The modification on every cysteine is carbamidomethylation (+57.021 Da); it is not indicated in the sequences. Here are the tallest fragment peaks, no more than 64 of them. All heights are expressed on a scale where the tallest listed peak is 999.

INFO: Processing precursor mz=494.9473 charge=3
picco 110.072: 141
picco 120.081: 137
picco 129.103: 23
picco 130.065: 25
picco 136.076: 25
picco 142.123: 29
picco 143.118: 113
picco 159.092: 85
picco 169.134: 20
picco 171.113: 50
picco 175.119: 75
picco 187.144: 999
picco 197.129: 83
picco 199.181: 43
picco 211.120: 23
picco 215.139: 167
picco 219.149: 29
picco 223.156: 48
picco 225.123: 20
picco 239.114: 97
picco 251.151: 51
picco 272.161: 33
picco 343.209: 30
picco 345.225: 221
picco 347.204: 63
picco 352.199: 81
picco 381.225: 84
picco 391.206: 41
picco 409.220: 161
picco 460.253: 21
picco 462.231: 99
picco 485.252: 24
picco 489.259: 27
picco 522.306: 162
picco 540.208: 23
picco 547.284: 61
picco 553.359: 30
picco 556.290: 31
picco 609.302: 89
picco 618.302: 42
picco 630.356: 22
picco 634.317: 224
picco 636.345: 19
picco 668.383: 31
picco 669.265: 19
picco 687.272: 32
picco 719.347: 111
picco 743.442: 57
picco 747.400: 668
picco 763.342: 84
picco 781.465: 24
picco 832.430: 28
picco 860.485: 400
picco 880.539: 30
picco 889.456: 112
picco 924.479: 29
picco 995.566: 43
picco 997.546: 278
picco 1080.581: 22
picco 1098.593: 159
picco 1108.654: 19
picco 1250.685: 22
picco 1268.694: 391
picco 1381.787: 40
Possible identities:
1) TLGITHIISSDLGR - 99%
Elemental formula: C64H111N19O21 | Precursor error: -0.1 ppm | Bonds covered: 12 of 13 | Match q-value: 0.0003 | Protein: Probable phosphoglycerate mutase GpmB (gpmB, A0A7H8U952) | Organism: Enterobacter cloacae | Stretches of unproven order: L12-G13
Peak annotations:
picco 110.072: 141 (imm(H))
picco 120.081: 137 (?)
picco 129.103: 23 (?)
picco 130.065: 25 (?)
picco 136.076: 25 (?)
picco 142.123: 29 (?)
picco 143.118: 113 (int LG-CO)
picco 159.092: 85 (?)
picco 169.134: 20 (?)
picco 171.113: 50 (int LG)
picco 175.119: 75 (y(1)+)
picco 187.144: 999 (a(2)+)
picco 197.129: 83 (b(2)-H2O+)
picco 199.181: 43 (?)
picco 211.120: 23 (int TH-CO)
picco 215.139: 167 (b(2)+)
picco 219.149: 29 (?)
picco 223.156: 48 (int HI-CO)
picco 225.123: 20 (?)
picco 239.114: 97 (int TH)
picco 251.151: 51 (int HI)
picco 272.161: 33 (b(3)+)
picco 343.209: 30 (?)
picco 345.225: 221 (y(3)+)
picco 347.204: 63 (?)
picco 352.199: 81 (int ITH)
picco 381.225: 84 (?)
picco 391.206: 41 (?)
picco 409.220: 161 (int GITH)
picco 460.253: 21 (y(4)+)
picco 462.231: 99 (?)
picco 485.252: 24 (?)
picco 489.259: 27 (?)
picco 522.306: 162 (?)
picco 540.208: 23 (?)
picco 547.284: 61 (y(5)+)
picco 553.359: 30 (?)
picco 556.290: 31 (?)
picco 609.302: 89 (?)
picco 618.302: 42 (?)
picco 630.356: 22 (?)
picco 634.317: 224 (y(6)+)
picco 636.345: 19 (?)
picco 668.383: 31 (?)
picco 669.265: 19 (?)
picco 687.272: 32 (?)
picco 719.347: 111 (?)
picco 743.442: 57 (?)
picco 747.400: 668 (y(7)+)
picco 763.342: 84 (?)
picco 781.465: 24 (?)
picco 832.430: 28 (?)
picco 860.485: 400 (y(8)+)
picco 880.539: 30 (?)
picco 889.456: 112 (?)
picco 924.479: 29 (?)
picco 995.566: 43 (?)
picco 997.546: 278 (y(9)+)
picco 1080.581: 22 (y(10)-H2O+)
picco 1098.593: 159 (y(10)+)
picco 1108.654: 19 (?)
picco 1250.685: 22 (y(12)-H2O+)
picco 1268.694: 391 (y(12)+)
picco 1381.787: 40 (y(13)+)

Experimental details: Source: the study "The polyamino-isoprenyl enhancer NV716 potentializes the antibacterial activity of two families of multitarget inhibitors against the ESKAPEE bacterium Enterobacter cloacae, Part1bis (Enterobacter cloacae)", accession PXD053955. Sampled organism(s): Enterobacter cloacae. The proteins were cleaved with trypsin. The mass spectrometer was Q Exactive Plus. Fragment m/z values are singly charged equivalents where a charge could be assigned, and as recorded otherwise.